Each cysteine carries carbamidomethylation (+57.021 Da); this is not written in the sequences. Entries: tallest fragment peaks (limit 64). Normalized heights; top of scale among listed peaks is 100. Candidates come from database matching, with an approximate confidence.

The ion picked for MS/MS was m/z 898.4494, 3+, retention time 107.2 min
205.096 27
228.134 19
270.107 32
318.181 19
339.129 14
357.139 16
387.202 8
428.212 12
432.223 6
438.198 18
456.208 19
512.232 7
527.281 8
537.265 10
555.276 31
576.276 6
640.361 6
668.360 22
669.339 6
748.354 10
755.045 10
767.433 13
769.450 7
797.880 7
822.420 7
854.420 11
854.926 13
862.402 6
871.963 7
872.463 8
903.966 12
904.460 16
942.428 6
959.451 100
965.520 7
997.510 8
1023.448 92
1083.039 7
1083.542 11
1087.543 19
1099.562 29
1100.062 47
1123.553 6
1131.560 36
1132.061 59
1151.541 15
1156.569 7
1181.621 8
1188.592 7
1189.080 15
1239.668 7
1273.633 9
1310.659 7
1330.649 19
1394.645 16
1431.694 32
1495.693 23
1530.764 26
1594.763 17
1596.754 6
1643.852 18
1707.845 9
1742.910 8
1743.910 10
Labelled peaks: 205.10 b2; 270.11 int(PGD); 318.18 b3; 357.14 int(PGDS); 432.22 b4; 456.21 int(PGDSV); 512.23 y10++; 555.28 int(PGDSVV); 576.28 y11++; 748.35 y14++; 797.88 y15++; 854.42 y16++; 854.93 y16++ isotope; 862.40 y9-CH4SO; 871.96 y17-CH4SO++; 872.46 y17-CH4SO++ isotope; 903.97 y17++; 904.46 b18-NH3++; 959.45 y10-CH4SO; 1023.45 y10; 1083.04 y21++; 1083.54 y21++ isotope; 1087.54 y11-CH4SO; 1099.56 b11; 1131.56 y22++; 1132.06 y22++ isotope; 1151.54 y11; 1181.62 b12-NH3; 1188.59 y23++; 1273.63 y12-CH4SO; 1330.65 y13-CH4SO; 1394.65 y13; 1431.69 y14-CH4SO; 1495.69 y14; 1530.76 y15-CH4SO; 1594.76 y15; 1643.85 y16-CH4SO; 1707.85 y16; 1742.91 y17-CH4SO; 1743.91 y17-CH4SO isotope
Peptide: GFINPGDSVVIVTGWKPGSGSTNTM(ox)R - 0.90
Modified residues: oxidation on M25
Chemical formula: C117H185N33O38S
Calculated monoisotopic mass: 2692.3279 Da
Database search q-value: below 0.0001
Taxon: Mytilus edulis

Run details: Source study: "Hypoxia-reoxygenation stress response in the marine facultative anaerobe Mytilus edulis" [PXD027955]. Sample: Mytilus edulis. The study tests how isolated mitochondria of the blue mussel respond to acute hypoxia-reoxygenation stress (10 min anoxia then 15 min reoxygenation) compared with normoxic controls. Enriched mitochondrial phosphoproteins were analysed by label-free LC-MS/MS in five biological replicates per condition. Experimental condition: material: digestive gland mitochondria; extract: phosphoprotein enrichment; treatment: hypoxia-reoxygenation (10 min anoxia, 15 min reoxygenation). Proteolytic enzyme: trypsin. The peptides were measured on Q Exactive.